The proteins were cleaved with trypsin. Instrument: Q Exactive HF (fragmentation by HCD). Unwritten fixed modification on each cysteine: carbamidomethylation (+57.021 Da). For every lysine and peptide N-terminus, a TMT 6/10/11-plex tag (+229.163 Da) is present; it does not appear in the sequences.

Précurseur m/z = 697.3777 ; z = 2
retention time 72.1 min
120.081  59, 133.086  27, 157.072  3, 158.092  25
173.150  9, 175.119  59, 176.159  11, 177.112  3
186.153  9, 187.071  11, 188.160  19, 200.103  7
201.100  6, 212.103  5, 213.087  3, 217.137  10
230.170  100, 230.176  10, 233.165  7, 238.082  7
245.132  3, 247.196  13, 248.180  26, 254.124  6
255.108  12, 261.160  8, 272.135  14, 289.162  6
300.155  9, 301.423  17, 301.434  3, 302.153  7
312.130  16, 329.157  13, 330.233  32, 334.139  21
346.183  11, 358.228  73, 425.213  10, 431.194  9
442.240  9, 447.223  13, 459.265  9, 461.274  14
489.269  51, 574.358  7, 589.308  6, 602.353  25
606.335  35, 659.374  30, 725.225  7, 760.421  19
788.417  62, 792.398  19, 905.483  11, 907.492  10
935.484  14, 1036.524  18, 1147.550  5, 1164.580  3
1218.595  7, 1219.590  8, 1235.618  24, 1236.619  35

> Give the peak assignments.
175.12: y1 +R | 289.16: y2 +N | 346.18: y3 +G | 459.27: y4 +L | 606.34: y5 +F | 792.40: y7 +GE | 905.48: y8 +I | 1036.52: y9 +M | 358.23: b1 +Q | 489.27: b2 +M | 602.35: b3 +I | 659.37: b4 +G | 788.42: b5 +E | 935.48: b6 +F | 158.09: y1-17 | 272.14: y2-17 | 329.16: y3-17 | 442.24: y4-17 | 589.31: y5-17 | 330.23: a1 | 461.27: a2 | 574.36: a3 | 760.42: a5 | 907.49: a6 | 187.07: internal GE | 217.14: internal MI-28 | 233.17: internal FL-28 | 245.13: internal MI | 261.16: internal FL | 300.16: internal IGE | 302.15: internal MIG | 334.14: internal GEF | 431.19: internal MIGE | 447.22: internal IGEF | 120.08: imm. F | 230.17: intact tag

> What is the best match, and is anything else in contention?
QMIGEFLGNR
Confidence: 99%

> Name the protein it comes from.
IQ motif and SEC7 domain-containing protein 1 (Iqsec1, Q8R0S2), residues 570 to 579 (other genes whose proteins hold it: 1).

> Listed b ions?
b1, b2, b3, b4, b5 and b6.